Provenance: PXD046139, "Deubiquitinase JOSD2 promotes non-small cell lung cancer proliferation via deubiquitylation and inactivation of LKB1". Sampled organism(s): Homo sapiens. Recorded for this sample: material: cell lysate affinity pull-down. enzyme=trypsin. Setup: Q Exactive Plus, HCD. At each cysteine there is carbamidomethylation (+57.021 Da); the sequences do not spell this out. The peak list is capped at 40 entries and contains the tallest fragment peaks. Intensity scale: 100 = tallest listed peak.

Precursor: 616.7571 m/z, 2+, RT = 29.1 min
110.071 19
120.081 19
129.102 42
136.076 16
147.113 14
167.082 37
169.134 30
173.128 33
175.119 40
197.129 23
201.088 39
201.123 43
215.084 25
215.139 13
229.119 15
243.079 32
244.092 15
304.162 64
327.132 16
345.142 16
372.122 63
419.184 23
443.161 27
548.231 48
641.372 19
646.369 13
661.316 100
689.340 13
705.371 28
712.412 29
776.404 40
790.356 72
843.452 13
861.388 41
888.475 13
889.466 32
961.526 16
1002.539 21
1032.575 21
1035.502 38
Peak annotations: 175.119: y1 +R, 304.162: y2 +E, 419.184: y3 +D, 548.231: y4 +E, 661.316: y5 +L, 790.356: y6 +E, 861.388: y7 +A, 243.079: b2 +(pyro)-EM, 372.122: b3 +E, 443.161: b4 +A, 215.084: a2, 201.088: internal-EA
Sequences that fit:
  (pyro)-EMEAELEDER	moderate